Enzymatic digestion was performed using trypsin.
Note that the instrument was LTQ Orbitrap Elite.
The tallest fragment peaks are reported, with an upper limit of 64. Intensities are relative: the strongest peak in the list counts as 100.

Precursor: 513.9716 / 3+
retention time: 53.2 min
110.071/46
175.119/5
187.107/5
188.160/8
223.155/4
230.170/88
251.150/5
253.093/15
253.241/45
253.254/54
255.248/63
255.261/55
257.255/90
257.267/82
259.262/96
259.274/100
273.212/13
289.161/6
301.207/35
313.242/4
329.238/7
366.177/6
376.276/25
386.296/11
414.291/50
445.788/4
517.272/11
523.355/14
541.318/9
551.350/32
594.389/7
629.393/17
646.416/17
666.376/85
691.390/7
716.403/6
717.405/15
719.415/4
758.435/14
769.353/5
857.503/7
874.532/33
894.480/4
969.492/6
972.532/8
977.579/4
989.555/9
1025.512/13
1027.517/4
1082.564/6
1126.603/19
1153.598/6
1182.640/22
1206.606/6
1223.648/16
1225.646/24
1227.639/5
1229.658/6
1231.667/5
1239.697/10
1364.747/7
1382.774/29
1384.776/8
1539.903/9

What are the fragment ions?
376.276 -> y1 +K(+229.16); 646.416 -> y3 +NR; 874.532 -> y5 +VE; 989.555 -> y6 +D; 1239.697 -> y8 +LH; 301.207 -> b1 +(+229.16)-A; 414.291 -> b2 +L; 551.350 -> b3 +H; 666.376 -> b4 +D; 894.480 -> b6 +VE; 629.393 -> y3-NH3; 758.435 -> y4-NH3; 857.503 -> y5-NH3; 972.532 -> y6-NH3; 273.212 -> a1; 386.296 -> a2; 523.355 -> a3; 1539.903 -> prec; 366.177 -> int LHD; 110.071 -> immonium H; 230.170 -> intact tag

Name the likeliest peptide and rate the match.
(+229.16)-ALHDVENRK(+229.16)
Estimated confidence: 99%

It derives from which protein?
Vitellogenin (MGAL_10B083961, A0A8B6F3S5), residues 520 to 528.

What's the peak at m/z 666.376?
m/z 666.376: b4, the first 4 residues (ALHD), charge 1+.